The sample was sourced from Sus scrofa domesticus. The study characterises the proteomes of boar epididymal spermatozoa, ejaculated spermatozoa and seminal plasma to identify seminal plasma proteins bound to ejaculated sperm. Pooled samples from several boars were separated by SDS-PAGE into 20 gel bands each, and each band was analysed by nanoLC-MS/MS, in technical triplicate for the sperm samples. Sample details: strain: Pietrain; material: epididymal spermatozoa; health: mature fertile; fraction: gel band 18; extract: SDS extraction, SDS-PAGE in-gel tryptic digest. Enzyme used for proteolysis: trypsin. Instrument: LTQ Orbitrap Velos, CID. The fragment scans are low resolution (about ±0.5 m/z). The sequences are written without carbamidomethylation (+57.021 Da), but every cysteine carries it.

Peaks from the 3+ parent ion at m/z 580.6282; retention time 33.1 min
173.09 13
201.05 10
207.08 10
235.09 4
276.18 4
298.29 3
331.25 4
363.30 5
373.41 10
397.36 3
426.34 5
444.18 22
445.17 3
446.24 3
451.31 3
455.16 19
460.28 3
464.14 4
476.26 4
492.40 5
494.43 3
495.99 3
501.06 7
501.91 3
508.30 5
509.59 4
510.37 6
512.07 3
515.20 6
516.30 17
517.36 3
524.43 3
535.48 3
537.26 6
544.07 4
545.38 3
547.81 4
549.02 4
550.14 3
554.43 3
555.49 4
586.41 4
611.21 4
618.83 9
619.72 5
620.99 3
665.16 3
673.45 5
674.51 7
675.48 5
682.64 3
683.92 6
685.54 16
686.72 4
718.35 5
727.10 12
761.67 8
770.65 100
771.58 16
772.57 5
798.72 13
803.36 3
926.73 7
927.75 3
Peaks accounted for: a2+ = 173.09 | b2+ = 201.05 | y2+ = 276.18 | y3+ = 373.41 | y11++ = 618.83 | y6+ = 673.45 | y13++ = 727.10 | y14-H2O++ = 761.67 | y14++ = 770.65
Best match: SLSSEPHMVVTAQPTR [0.95]
PTMs: none
Chemical formula: C73H122N22O25S
Calculated mass: 1738.8672 Da
Backbone bonds with an ion: 6 of 15
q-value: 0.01
Source protein: Actin like 9 (ACTL9, A0A4X1VLN3)
Residues: 361-376
Species: Sus scrofa
Measured neutral mass: 1738.863 Da